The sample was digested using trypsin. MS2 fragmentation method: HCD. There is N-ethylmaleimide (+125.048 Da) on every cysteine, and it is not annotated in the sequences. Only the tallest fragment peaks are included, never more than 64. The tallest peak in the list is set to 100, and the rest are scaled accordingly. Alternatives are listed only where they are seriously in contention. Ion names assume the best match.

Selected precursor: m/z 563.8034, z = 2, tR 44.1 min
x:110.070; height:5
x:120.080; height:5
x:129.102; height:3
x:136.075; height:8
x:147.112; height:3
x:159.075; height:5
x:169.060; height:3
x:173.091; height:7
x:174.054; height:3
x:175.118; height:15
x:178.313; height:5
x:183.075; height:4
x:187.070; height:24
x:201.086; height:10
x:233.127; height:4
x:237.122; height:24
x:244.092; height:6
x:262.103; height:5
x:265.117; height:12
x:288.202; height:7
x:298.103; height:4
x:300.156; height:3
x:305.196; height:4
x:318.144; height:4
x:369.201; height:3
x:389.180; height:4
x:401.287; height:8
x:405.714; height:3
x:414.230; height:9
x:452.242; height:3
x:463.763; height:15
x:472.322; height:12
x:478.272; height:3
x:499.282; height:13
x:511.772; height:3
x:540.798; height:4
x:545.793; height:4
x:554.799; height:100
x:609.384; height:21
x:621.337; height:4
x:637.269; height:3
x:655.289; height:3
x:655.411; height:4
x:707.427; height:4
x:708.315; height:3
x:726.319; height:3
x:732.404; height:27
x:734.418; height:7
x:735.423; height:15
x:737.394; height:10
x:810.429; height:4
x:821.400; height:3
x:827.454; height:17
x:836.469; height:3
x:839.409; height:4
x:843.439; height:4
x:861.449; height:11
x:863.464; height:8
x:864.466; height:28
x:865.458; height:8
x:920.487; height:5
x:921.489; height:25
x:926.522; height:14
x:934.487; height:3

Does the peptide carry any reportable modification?
Yes, this peptide has dioxidation on W4.

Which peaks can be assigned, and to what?
175.12 y1 +R, 288.20 y2 +I, 401.29 y3 +I, 472.32 y4 +A, 609.38 y5 +H, 305.20 y5(2+), 827.45 y6 +W[+31.9898], 414.23 y6(2+), 926.52 y7 +V, 463.76 y7(2+), 499.28 y8(2+) +A, 201.09 b2 +EA, 300.16 b3 +V, 655.29 b5 +W[+31.9898]H, 726.32 b6 +A, 839.41 b7 +I, 810.43 y6-NH3, 405.71 y6-NH3(2+), 183.08 b2-H2O, 637.27 b5-H2O, 708.32 b6-H2O, 821.40 b7-H2O, 934.49 b8-H2O, 173.09 a2, 554.80 prec-H2O(2+), 318.14 internal VW[+31.9898], 389.18 internal AVW[+31.9898], 110.07 imm. H

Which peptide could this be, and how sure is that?
EAVW[+31.9898]HAIIR - strong

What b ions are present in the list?
b2, b3, b5, b6 and b7.

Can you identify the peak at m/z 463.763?
m/z 463.763 is assigned as y7(2+), that is, the last 7 residues (VWHAIIR), charge 2+.